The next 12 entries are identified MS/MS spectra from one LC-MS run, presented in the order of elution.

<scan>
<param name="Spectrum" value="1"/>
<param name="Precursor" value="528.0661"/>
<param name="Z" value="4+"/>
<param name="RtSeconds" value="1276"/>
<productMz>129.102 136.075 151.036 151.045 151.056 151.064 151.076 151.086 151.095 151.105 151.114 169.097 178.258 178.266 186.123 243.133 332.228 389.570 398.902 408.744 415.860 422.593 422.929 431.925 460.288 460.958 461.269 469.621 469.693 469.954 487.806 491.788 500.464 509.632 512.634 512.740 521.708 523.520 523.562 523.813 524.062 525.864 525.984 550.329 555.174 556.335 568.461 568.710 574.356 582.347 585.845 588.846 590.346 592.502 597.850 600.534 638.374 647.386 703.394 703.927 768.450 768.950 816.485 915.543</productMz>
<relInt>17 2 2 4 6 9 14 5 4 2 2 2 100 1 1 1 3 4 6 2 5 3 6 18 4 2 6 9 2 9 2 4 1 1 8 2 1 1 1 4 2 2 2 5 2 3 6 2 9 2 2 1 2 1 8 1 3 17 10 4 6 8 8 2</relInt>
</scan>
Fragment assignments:
y(3) +GKK 332.23
y(4) +E 461.27
y(5) +L 574.36
y(6) +E 703.39
y(7) +L 816.49
y(7)++ 408.74
y(8) +V 915.54
b(11)++ 597.85
b(11)+++ 398.90
b(12)++ +V 647.39
b(12)+++ 431.93
b(13)++ +L 703.93
b(13)+++ 469.62
b(14)++ +E 768.45
b(14)+++ 512.63
b(15)+++ +L 550.33
y(1)-H2O 129.10
b(11)-H2O++ 588.85
b(12)-H2O++ 638.37
prec-H2O++++ 523.56
prec-NH3++++ 523.81
b(13)+++ isotope 469.95
prec-NH3++++ isotope 524.06
b(14)++ isotope 768.95
Candidate: SPKRATKKEPAVLELEGKK
Certainty: 90%
Alternative assignments: n/a
Protein match: Adenylyl cyclase-associated protein 1 (CAP1, Q01518); Measured neutral mass: 2108.235 Da

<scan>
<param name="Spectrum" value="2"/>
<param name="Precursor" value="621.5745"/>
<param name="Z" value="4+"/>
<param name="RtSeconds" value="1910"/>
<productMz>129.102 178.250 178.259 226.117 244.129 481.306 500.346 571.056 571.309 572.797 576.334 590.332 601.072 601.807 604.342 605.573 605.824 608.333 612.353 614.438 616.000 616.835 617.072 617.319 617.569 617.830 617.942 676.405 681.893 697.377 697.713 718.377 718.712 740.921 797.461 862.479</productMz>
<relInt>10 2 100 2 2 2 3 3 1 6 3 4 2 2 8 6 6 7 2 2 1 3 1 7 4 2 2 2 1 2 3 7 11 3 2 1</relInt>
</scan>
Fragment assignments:
y(8)++ 481.31
y(10)++ +FD 612.35
y(11)++ +K 676.41
y(12)++ +E 740.92
y(13)++ +I 797.46
y(18)+++ 718.38
y(19)++++ +K 571.06
prec-CH4SO++++ 605.57
prec-H2O++++ 617.07
prec-NH3++++ 617.32
y(19)++++ isotope 571.31
prec-CH4SO++++ isotope 605.82
prec-NH3++++ isotope 617.57
y(18)+++ isotope 718.71
Candidate: SDKPDM[Oxidation]AEIEKFDKSKLKKTE
Certainty: 90%
Alternative assignments: n/a
Protein match: Thymosin beta-4 (TMSB4X, P62328); Measured neutral mass: 2482.269 Da

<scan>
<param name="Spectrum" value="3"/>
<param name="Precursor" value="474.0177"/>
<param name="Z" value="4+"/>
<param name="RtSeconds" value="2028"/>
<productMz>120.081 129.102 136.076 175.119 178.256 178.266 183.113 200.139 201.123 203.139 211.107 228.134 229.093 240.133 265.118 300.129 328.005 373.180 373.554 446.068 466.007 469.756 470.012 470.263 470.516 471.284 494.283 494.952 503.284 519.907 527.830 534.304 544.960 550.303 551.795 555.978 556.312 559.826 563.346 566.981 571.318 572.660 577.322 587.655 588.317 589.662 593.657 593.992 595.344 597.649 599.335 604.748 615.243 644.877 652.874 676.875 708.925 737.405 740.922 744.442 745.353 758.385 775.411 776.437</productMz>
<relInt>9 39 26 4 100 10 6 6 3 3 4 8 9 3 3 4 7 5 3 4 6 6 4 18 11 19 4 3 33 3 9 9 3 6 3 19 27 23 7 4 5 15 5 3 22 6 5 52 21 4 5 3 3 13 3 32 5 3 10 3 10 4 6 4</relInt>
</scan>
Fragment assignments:
y(1) +R 175.12
y(9)++ 503.28
y(10)++ +I 559.83
y(10)+++ 373.55
y(11)++ +A 595.34
y(12)++ +Y 676.88
y(13)++ +K 740.92
y(13)+++ 494.28
y(14)++ +A 776.44
y(15)+++ +N 555.98
y(16)+++ +N 593.99
b(2) +LN 228.13
b(7) 775.41
y(9)-CH4SO++ 471.28
y(10)-CH4SO++ 527.83
y(11)-CH4SO++ 563.35
y(12)-CH4SO++ 644.88
y(13)-CH4SO++ 708.93
y(14)-CH4SO++ 744.44
b(2)-NH3 211.11
b(7)-NH3 758.39
a(2) 200.14
prec-NH3++++ 469.76
NNA internal 300.13
Y immonium 136.08
prec-NH3++++ isotope 470.01
y(15)+++ isotope 556.31
Candidate: LNNAKYAISM[Oxidation]ARKIGAR
Certainty: 99%
Alternative assignments: n/a
Protein match: Plastin-2 (LCP1, P13796); Measured neutral mass: 1892.042 Da

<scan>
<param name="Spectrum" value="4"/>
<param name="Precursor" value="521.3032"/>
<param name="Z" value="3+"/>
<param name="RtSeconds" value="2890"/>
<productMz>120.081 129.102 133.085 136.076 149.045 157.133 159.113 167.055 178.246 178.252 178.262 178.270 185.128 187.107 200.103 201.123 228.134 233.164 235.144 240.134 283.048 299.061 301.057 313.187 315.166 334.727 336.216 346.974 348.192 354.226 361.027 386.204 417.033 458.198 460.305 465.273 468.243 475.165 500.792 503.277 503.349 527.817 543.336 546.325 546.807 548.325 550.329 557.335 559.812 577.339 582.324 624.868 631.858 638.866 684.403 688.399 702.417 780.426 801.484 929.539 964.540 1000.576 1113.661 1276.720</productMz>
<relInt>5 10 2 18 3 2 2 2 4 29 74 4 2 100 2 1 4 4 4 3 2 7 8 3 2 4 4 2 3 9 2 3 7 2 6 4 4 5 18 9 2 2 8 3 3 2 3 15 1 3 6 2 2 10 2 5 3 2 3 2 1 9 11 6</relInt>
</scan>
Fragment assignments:
y(2) +PA 187.11
b(2)++ +KK 129.10
b(7) 702.42
b(8) +V 801.48
b(9) +Q 929.54
b(9)++ 465.27
b(10) +A 1000.58
b(10)++ 500.79
b(11) +I 1113.66
b(11)++ 557.34
b(12) +Y 1276.72
b(12)++ 638.87
b(13)++ +V 688.40
b(7)-H2O 684.40
b(11)-H2O++ 548.33
AI-CO internal 157.13
AI internal 185.13
QA internal 200.10
SI internal 201.12
VQ internal 228.13
QAI internal 313.19
SVQ internal 315.17
AIY internal 348.19
SVQA internal 386.20
Y immonium 136.08
Candidate: KKGSITSVQAIYVPA
Certainty: 99%
Alternative assignments: n/a
Protein match: ATP synthase F(1) complex subunit beta, mitochondrial (ATP5F1B, P06576); Measured neutral mass: 1560.888 Da

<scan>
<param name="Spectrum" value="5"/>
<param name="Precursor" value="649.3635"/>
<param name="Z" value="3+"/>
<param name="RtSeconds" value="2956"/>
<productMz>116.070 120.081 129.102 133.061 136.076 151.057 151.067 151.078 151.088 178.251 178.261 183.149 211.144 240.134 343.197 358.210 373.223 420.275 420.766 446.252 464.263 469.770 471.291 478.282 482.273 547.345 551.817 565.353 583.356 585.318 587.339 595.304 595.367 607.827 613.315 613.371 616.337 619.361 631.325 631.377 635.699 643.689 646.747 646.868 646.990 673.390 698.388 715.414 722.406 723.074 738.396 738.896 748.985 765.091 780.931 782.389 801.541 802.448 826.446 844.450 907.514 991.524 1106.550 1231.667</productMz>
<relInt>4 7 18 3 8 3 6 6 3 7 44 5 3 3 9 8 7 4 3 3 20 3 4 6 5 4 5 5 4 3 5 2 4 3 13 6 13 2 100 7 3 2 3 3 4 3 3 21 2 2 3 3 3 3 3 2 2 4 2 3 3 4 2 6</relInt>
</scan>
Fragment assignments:
y(1) +N 133.06
y(3) +PI 343.20
y(4) +K 471.29
y(6) +PF 715.41
y(6)++ 358.21
y(7) +E 844.45
y(8) +F 991.52
y(9) +D 1106.55
y(13)++ 780.93
b(7)++ 420.77
b(8)++ +D 478.28
b(9)++ +F 551.82
b(10) +E 1231.67
b(10)++ 616.34
b(12)++ +PF 738.40
b(13)++ +K 802.45
b(15)++ +PI 907.51
y(6)-NH3 698.39
y(7)-H2O 826.45
b(2)-H2O 240.13
b(8)-NH3++ 469.77
b(10)-NH3++ 607.83
prec-NH3+++ 643.69
PFK internal 373.22
PFKPI internal 583.36
F immonium 120.08
b(12)++ isotope 738.90
Candidate: KEKKVNIDFEPFKPIN
Certainty: 99%
Alternative assignments: n/a
Protein match: Eukaryotic peptide chain release factor subunit 1 (ETF1, P62495); Measured neutral mass: 1945.069 Da

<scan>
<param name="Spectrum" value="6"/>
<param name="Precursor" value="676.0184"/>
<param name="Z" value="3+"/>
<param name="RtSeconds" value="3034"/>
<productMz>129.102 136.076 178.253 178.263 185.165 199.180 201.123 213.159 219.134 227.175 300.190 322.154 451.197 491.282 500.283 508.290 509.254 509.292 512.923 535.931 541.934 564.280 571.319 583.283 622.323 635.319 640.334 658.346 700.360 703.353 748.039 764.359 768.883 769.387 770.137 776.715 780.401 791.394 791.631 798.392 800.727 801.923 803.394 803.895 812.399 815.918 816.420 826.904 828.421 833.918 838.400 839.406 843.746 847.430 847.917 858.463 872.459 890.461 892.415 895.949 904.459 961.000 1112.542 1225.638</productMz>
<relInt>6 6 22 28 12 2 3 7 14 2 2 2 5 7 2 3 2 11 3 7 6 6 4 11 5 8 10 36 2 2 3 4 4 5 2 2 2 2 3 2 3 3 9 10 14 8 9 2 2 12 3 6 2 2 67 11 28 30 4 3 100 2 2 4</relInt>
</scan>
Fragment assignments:
y(2) +IS 219.13
b(5) 583.28
b(8) +PAS 838.40
b(14)++ 768.88
b(15)++ +S 812.40
b(16)++ +A 847.92
b(17)++ +L 904.46
b(18)++ +I 961.00
y(2)-H2O 201.12
y(7)-NH3 658.35
b(13)-NH3++ 703.35
b(15)-H2O++ 803.39
b(16)-NH3++ 839.41
b(17)-NH3++ 895.95
LI-CO internal 199.18
LI internal 227.18
b(14)++ isotope 769.39
b(15)-H2O++ isotope 803.90
Candidate: VPDRDPASPLRM[Oxidation]ANSALIS
Certainty: 90%
Alternative assignments: n/a
Protein match: Transmembrane glycoprotein NMB (GPNMB, Q14956); Measured neutral mass: 2025.033 Da

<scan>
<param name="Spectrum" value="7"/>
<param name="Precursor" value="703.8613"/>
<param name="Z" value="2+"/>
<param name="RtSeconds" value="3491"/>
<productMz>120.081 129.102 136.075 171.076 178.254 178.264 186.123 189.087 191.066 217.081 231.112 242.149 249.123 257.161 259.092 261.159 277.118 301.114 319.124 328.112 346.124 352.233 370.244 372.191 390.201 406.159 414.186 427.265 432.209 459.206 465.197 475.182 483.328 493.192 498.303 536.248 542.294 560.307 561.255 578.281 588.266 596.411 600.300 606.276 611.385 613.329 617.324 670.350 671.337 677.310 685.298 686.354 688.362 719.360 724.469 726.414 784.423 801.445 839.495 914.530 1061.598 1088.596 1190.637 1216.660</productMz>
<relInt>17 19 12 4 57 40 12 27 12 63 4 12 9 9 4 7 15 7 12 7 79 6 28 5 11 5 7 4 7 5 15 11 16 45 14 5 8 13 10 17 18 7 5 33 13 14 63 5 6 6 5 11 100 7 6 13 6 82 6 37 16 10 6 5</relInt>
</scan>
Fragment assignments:
y(2) +DG 191.07
y(3) +Q 319.12
y(4) +L 432.21
y(5) +K 560.31
y(6) +G 617.32
y(7) +A 688.36
y(8) +I 801.45
y(9) +L 914.53
y(10) +F 1061.60
y(11) +E 1190.64
b(2) +SE 217.08
b(3) +E 346.12
b(4) +F 493.19
b(5) +L 606.28
b(6) +I 719.36
b(10) 1088.60
b(11) +Q 1216.66
y(3)-H2O 301.11
y(5)-H2O 542.29
y(6)-NH3 600.30
y(7)-H2O 670.35
y(7)-NH3 671.34
y(8)-NH3 784.42
b(3)-H2O 328.11
b(4)-H2O 475.18
b(5)-H2O 588.27
a(2) 189.09
a(4) 465.20
a(5) 578.28
GK internal 186.12
LQ internal 242.15
EF-CO internal 249.12
AGK internal 257.16
EE internal 259.09
FL internal 261.16
EF internal 277.12
KLQ internal 370.24
EFL-H2O internal 372.19
EFL internal 390.20
EEF internal 406.16
GKLQ internal 427.27
F immonium 120.08
Candidate: SEEFLIAGKLQDG
Certainty: 99%
Alternative assignments: n/a
Protein match: Metalloproteinase inhibitor 1 (TIMP1, P01033); Measured neutral mass: 1405.708 Da

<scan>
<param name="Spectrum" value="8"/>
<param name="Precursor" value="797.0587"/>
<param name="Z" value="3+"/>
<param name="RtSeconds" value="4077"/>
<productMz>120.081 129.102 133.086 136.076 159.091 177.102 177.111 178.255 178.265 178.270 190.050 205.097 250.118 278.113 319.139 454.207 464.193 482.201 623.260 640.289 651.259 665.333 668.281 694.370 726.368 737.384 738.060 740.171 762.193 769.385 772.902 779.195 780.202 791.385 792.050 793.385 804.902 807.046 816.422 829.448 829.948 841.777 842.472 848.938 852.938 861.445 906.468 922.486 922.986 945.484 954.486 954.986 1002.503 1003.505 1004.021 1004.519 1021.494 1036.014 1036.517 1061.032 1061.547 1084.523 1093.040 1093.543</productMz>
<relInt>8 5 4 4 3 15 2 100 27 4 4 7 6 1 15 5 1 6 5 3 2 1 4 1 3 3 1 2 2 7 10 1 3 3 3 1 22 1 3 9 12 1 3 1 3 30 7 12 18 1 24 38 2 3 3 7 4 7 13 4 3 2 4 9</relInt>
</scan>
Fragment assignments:
y(5) 665.33
y(6) +Q 793.39
y(7) +L 906.47
y(8) +D 1021.49
y(13)++ 769.39
y(14)++ +A 804.90
y(15)++ +I 861.45
y(16)++ +W 954.49
y(17)++ +Y 1036.01
y(18)++ +N 1093.04
b(2) +GF 205.10
b(3) +N 319.14
b(4) +Y 482.20
b(5) +W 668.28
y(7)-CH4SO 842.47
y(13)-CH4SO++ 737.38
y(14)-CH4SO++ 772.90
y(15)-CH4SO++ 829.45
y(15)-NH3++ 852.94
y(16)-CH4SO++ 922.49
y(16)-H2O++ 945.48
y(17)-CH4SO++ 1004.02
y(18)-CH4SO++ 1061.03
y(18)-NH3++ 1084.52
b(4)-H2O 464.19
b(5)-NH3 651.26
a(2) 177.10
a(4) 454.21
a(5) 640.29
prec-NH3+++ 791.39
F immonium 120.08
Y immonium 136.08
W immonium 159.09
y(15)-CH4SO++ isotope 829.95
y(16)-CH4SO++ isotope 922.99
y(16)++ isotope 954.99
y(17)-CH4SO++ isotope 1004.52
y(17)++ isotope 1036.52
y(18)++ isotope 1093.54
Candidate: GFNYWIASSRSVDLQTRIM[Oxidation]E
Certainty: 99%
Alternative assignments: n/a
Protein match: Golgi membrane protein 1 (GOLM1, Q8NBJ4); Measured neutral mass: 2388.154 Da

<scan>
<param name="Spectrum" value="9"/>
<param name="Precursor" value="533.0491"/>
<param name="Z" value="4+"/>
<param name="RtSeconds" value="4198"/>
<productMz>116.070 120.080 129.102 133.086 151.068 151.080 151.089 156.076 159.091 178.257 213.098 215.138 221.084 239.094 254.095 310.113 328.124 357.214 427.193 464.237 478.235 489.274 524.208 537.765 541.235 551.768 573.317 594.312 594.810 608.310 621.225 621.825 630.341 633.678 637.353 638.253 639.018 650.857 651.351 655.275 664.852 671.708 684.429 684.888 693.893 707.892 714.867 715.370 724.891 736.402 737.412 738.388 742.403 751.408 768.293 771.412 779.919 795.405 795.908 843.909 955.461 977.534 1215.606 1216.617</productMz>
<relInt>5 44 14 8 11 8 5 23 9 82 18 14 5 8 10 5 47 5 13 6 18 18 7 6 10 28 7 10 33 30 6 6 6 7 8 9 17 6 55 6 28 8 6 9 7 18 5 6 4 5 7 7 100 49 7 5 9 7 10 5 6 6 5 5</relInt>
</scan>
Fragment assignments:
y(2) +PV 215.14
y(6) 684.43
b(8) 977.53
b(8)++ 489.27
b(10)++ +PA 573.32
b(11)++ +N 630.34
b(13)++ +WL 779.92
b(16)+++ +KID 639.02
b(11)-NH3++ 621.83
b(12)-NH3++ 714.87
b(13)-NH3++ 771.41
W immonium 159.09
b(12)-NH3++ isotope 715.37
Candidate: IRYTKLSDPANWLKIDPV
Certainty: 90%
Alternative assignments: n/a
Protein match: Cadherin-2 (CDH2, P19022); Measured neutral mass: 2128.167 Da

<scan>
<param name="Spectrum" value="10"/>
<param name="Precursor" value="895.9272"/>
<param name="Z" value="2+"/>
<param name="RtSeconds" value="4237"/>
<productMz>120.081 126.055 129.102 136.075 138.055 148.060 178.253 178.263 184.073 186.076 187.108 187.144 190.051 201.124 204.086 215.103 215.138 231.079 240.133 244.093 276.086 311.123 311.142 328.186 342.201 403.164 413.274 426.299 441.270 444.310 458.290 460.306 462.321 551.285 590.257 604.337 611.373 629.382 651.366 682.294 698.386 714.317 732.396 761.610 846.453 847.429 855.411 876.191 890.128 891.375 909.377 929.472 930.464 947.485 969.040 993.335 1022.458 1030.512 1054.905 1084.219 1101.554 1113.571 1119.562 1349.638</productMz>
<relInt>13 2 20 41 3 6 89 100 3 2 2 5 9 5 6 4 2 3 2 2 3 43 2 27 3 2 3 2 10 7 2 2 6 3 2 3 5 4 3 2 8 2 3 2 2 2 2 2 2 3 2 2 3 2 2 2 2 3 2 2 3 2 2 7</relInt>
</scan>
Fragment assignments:
y(1) +E 148.06
y(2) +Y 311.12
b(2) +VD 215.10
b(3) +L 328.19
b(4) +I 441.27
b(5) +Y 604.34
b(6) +Q 732.40
b(8) +NT 947.49
b(10) +TA 1119.56
b(8)-H2O 929.47
b(8)-NH3 930.46
b(9)-H2O 1030.51
b(10)-H2O 1101.55
b(12)-H2O 1349.64
a(2) 187.11
a(4) 413.27
DLI internal 342.20
Y immonium 136.08
Candidate: VDLIYQNTTAM[Oxidation]TIYE
Certainty: 99%
Alternative assignments: n/a
Protein match: Receptor-type tyrosine-protein phosphatase eta (PTPRJ, Q12913); Measured neutral mass: 1789.840 Da

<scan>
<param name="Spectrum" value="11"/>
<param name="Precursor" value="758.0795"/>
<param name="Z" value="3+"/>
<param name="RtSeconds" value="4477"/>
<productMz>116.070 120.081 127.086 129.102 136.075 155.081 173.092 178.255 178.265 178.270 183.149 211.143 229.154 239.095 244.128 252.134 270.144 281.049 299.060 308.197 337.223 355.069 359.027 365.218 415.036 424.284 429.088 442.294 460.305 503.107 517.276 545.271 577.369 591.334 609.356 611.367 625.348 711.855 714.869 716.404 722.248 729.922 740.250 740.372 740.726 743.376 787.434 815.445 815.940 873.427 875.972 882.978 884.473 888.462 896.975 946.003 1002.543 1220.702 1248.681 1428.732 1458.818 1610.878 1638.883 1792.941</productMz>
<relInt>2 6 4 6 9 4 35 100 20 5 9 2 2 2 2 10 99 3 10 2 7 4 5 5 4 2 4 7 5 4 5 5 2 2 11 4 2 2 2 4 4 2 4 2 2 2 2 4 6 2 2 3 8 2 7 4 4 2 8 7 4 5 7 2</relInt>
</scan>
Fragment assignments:
y(2) +PG 173.09
y(3) +P 270.14
b(2) +GP 155.08
b(3) +P 252.13
b(4) +I 365.22
b(11) 1248.68
b(13) +PI 1458.82
b(15)++ +NG 815.45
b(16) +Y 1792.94
b(16)++ 896.98
y(17)-NH3++ 946.00
y(18)-NH3++ 1002.54
b(16)-NH3++ 888.46
a(2) 127.09
a(4) 337.22
PI-CO internal 183.15
PI internal 211.14
PPI internal 308.20
PINGY internal 545.27
F immonium 120.08
Y immonium 136.08
b(15)++ isotope 815.94
Candidate: GPPIPQNQRFIPINGYPIPPG
Certainty: 90%
Alternative assignments: n/a
Protein match: Inactive tyrosine-protein kinase transmembrane receptor ROR1 (ROR1, Q01973); Measured neutral mass: 2271.217 Da

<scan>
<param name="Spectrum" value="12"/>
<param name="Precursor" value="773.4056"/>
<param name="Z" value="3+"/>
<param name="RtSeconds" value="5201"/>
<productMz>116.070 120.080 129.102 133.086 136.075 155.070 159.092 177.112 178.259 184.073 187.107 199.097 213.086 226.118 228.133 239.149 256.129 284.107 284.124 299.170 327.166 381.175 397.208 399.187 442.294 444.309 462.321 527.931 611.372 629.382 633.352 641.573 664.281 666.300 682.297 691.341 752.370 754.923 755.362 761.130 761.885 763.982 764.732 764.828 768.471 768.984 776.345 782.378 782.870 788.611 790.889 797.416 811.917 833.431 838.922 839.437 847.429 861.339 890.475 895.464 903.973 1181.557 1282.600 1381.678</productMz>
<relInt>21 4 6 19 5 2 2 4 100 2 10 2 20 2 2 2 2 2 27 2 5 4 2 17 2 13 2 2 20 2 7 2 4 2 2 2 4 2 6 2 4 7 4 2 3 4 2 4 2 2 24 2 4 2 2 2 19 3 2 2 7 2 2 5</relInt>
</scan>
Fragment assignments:
y(1) +P 116.07
y(2) +A 187.11
y(4) +PD 399.19
b(3) +TPG 256.13
b(4) +A 327.17
b(12) 1282.60
b(13) +V 1381.68
b(13)++ 691.34
b(14)++ +Q 755.36
b(15)++ +A 790.89
b(16)++ +L 847.43
b(17)++ +L 903.97
y(3)-H2O 284.12
y(4)-H2O 381.18
b(15)-NH3++ 782.38
b(16)-NH3++ 838.92
b(17)-NH3++ 895.46
a(3) 228.13
a(4) 299.17
PGA internal 226.12
LPDA internal 397.21
W immonium 159.09
Candidate: TPGAPTEKDWAQVQALLLPDAP
Certainty: 99%
Alternative assignments: n/a
Protein match: Immunity-related GTPase family Q protein (IRGQ, Q8WZA9); Measured neutral mass: 2317.195 Da

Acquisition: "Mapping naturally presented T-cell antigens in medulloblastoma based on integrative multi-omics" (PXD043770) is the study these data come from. Sample origin: Homo sapiens. Immunopeptidomics atlas of medulloblastoma: HLA class I and class II peptides were immunoprecipitated from tumors of patients and sequenced by LC-MS/MS to find tumor-associated antigens, compared against a benign immunopeptidome database and integrated with transcriptomic and epigenetic data. Each tumor gives HLA class I and, for some, class II eluates, often with repeated injections. The sample: material: brain tumor tissue; clinical group: medulloblastoma; extract: HLA class II immunoprecipitation (Tü39 and L243). These are peptides measured without any protease digest. Data were collected with HCD fragmentation on Orbitrap Fusion Lumos.